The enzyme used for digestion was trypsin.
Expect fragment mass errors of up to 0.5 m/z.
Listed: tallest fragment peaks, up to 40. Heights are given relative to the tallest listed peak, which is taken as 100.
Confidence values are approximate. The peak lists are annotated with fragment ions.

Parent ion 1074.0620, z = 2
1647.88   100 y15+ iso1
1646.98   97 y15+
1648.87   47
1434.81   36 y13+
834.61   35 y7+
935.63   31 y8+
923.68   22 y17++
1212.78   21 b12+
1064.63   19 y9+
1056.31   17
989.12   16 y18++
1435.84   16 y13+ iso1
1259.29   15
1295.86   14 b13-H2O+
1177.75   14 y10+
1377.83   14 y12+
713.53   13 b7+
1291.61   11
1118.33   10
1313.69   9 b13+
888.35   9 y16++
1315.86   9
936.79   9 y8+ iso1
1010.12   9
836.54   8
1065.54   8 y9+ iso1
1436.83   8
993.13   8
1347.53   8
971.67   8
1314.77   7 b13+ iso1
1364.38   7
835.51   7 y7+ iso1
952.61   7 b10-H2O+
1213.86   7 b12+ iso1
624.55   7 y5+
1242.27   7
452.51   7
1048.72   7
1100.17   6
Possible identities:
#1 GLMAKPDGSIIETPITSNFR: confident, 99%
Mods: none
Monoisotopic mass: 2146.1092 Da
Mass error: +0.1 ppm
Intensity explained: 73%
Backbone bonds with an ion: 11 of 19
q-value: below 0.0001
Residues the ladder does not order: G1-L2, P6-D7, S9-I10, P14-I15, T16-R20